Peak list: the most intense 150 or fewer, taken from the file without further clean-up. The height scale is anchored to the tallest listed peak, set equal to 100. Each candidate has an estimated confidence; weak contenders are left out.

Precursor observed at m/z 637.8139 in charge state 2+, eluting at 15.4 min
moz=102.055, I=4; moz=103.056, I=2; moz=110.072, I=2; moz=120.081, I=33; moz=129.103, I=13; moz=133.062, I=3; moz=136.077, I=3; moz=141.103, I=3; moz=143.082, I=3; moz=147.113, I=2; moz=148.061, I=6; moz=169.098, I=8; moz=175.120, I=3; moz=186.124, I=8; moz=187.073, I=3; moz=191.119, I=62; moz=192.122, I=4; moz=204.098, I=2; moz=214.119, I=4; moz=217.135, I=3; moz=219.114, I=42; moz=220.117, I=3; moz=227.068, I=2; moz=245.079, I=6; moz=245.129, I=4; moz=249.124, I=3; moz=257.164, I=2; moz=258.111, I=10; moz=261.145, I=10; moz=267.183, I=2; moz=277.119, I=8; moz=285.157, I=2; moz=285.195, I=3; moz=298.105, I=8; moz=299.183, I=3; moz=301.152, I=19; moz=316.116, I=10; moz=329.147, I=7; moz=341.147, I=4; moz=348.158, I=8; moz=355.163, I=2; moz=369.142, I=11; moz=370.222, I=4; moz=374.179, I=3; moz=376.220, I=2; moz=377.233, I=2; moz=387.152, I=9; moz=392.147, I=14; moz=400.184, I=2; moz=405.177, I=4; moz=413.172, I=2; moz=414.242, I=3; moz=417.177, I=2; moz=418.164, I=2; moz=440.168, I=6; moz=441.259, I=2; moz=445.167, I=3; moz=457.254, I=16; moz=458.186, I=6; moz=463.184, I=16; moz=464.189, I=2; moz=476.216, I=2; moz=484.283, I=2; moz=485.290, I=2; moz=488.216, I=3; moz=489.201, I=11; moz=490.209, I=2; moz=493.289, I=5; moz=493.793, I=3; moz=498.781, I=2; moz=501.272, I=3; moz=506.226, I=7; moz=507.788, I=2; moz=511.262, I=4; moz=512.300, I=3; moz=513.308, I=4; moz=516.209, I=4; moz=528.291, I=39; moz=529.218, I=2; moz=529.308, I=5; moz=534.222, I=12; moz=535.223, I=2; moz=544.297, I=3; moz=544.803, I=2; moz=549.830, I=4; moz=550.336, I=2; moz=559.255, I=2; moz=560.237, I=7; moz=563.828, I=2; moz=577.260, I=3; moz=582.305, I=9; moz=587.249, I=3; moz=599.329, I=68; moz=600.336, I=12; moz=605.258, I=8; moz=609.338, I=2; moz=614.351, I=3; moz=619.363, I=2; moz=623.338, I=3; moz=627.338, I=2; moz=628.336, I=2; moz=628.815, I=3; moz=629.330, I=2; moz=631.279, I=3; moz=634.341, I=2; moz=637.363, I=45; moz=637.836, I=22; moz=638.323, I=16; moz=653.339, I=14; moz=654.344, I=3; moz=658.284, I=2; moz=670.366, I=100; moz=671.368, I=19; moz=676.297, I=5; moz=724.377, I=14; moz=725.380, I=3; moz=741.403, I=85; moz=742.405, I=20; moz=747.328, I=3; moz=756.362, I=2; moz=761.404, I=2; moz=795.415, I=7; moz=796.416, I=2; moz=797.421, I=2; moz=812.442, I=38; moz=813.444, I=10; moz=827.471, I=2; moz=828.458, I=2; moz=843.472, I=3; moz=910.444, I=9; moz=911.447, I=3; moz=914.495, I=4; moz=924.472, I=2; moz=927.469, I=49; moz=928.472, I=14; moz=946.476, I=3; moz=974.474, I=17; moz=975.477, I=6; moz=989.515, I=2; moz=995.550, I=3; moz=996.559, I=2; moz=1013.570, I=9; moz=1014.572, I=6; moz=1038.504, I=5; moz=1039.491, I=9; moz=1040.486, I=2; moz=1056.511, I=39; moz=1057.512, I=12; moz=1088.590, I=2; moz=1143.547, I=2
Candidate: AFEDAAAAARPAN
Chance of being right: 99%
Chemical formula: C54H83N17O19; Monoisotopic mass: 1273.6051 Da; Error: +6.4 ppm; Matched intensity: 74%; Bond coverage: 11 of 12; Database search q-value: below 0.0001; From protein: Ribulose-phosphate 3-epimerase (rpe, Q728S2); Taxon: Nitratidesulfovibrio vulgaris; Measured neutral mass: 1273.613 Da
Labelled peaks:
102.055 → imm E
120.081 → imm F
133.062 → y1
141.103 → int(PA-CO)
143.082 → int(AA)
169.098 → int(PA)
187.073 → y2-NH3
191.119 → a2
192.122 → a2+i
204.098 → y2
214.119 → int(AAA)
219.114 → b2
220.117 → b2+i
227.068 → int(ED-H2O)
245.079 → int(ED)
249.124 → int(FE-CO)
258.111 → int(DAA)
277.119 → int(FE)
285.157 → int(AAAA)
298.105 → int(EDA-H2O)
299.183 → int(AAR)
301.152 → y3
316.116 → int(EDA)
329.147 → int(DAAA)
348.158 → b3
370.222 → int(AAAR)
387.152 → int(EDAA)
392.147 → int(FED)
457.254 → y4
463.184 → b4
464.189 → b4+i
506.226 → a5
511.262 → y5-NH3
516.209 → b5-H2O
528.291 → y5
534.222 → b5
535.223 → b5+i
577.260 → a6
582.305 → y6-NH3
587.249 → b6-H2O
599.329 → y6
600.336 → y6+i
605.258 → b6
653.339 → y7-NH3
654.344 → y7-NH3+i
658.284 → b7-H2O
670.366 → y7
671.368 → y7+i
676.297 → b7
724.377 → y8-NH3
725.380 → y8-NH3+i
741.403 → y8
742.405 → y8+i
747.328 → b8
795.415 → y9-NH3
796.416 → y9-NH3+i
797.421 → y9-NH3+2i
812.442 → y9
813.444 → y9+i
910.444 → y10-NH3
911.447 → y10-NH3+i
927.469 → y10
928.472 → y10+i
946.476 → a10
974.474 → b10
975.477 → b10+i
1038.504 → y11-H2O
1039.491 → y11-NH3
1040.486 → y11-NH3+i
1056.511 → y11
1057.512 → y11+i
Likely co-fragmented peptide: GKVEVKDASVLE, 2+, precursor 637.36. Ions: y1 148.061, b2 186.124, y2 261.145, b3 285.195, b5 513.308, y7 761.404, b8 827.471, b9 914.495, y9 989.515, b10 1013.570, y10 1088.590

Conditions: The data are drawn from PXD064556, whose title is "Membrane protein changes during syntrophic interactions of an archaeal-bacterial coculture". Species listed for the study: Nitratidesulfovibrio vulgaris str. Hildenborough and Methanococcus maripaludis S2. Recorded for this sample: material: whole cells; medium: CCMA medium, anaerobic, 37 °C; time: stationary phase. Digestion of the proteins employed trypsin. Note that the data were acquired on Orbitrap Exploris 480 with HCD fragmentation.